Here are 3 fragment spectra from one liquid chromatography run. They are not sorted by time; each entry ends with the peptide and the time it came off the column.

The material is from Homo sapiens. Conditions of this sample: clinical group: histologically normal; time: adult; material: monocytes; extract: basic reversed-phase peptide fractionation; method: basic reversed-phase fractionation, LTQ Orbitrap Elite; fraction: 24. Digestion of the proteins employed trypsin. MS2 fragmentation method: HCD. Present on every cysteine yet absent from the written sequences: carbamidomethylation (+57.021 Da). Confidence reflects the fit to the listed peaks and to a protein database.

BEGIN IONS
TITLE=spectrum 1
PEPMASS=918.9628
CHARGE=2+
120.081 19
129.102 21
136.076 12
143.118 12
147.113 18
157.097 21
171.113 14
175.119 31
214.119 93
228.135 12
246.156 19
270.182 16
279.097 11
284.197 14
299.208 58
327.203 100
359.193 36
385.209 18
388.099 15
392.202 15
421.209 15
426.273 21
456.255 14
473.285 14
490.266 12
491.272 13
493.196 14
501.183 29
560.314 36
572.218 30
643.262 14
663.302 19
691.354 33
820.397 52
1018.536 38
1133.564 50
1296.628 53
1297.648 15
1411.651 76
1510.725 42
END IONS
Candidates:
1. [Carbamyl]-LGLVDYDVVEMSNLAR	very strong, 99%
Peaks accounted for: 175.12: y1 | 246.16: y2 | 473.29: y4 | 560.31: y5 | 691.35: y6 | 820.40: y7 | 1018.54: y9 | 1133.56: y10 | 1296.63: y11 | 1411.65: y12 | 1510.73: y13 | 157.10: b1 | 214.12: b2 | 327.20: b3 | 426.27: b4 | 456.26: y4-NH3 | 129.10: a1 | 299.21: a3 | 143.12: GL-CO internal | 171.11: GL internal | 228.14: NL internal | 270.18: GLV internal | 279.10: DY internal | 385.21: GLVD internal | 493.20: VDYD internal | 136.08: imm(Y)
Eluted at 83.5 min

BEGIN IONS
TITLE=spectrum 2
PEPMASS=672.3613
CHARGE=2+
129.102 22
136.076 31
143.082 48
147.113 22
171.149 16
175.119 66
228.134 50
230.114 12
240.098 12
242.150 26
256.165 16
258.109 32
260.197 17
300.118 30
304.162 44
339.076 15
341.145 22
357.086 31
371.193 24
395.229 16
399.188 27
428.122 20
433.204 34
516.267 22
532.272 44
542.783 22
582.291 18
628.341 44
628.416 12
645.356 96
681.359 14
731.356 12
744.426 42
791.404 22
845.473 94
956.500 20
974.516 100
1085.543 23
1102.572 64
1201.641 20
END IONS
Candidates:
1. [Carbamyl]-VVQETVLVEER	very strong, 99%
Peaks accounted for: 175.12: y1 | 304.16: y2 | 433.20: y3 | 532.27: y4 | 645.36: y5 | 744.43: y6 | 845.47: y7 | 974.52: y8 | 1102.57: y9 | 1201.64: y10 | 143.08: b1 | 242.15: b2 | 956.50: y8-H2O | 1085.54: y9-NH3 | 542.78: y9-H2O(2+) | 582.29: b5-H2O | 681.36: b6-H2O | 228.13: VQ internal | 230.11: QE-CO internal | 240.10: QE-H2O internal | 258.11: QE internal
Eluted at 54.2 min

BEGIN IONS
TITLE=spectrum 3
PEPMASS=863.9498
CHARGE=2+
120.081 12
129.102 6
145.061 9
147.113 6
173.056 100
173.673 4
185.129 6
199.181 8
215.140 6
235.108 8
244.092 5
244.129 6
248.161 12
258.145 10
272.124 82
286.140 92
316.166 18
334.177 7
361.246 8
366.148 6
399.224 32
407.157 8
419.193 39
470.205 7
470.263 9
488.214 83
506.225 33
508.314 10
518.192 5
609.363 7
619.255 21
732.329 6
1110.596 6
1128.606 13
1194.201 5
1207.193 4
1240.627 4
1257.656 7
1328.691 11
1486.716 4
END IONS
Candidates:
1. [Carbamyl]-ELLAEYQDLTFLTK	very strong, 99%
Peaks accounted for: 147.11: y1 | 248.16: y2 | 361.25: y3 | 508.31: y4 | 609.36: y5 | 1128.61: y9 | 1257.66: y10 | 1328.69: y11 | 173.06: b1 | 286.14: b2 | 399.22: b3 | 470.26: b4 | 129.10: y1-H2O | 1110.60: y9-H2O | 1240.63: y10-NH3 | 145.06: a1 | 258.15: a2 | 185.13: LA internal | 215.14: LT internal | 244.09: QD internal | 407.16: YQD internal | 120.08: imm(F)
Eluted at 81.8 min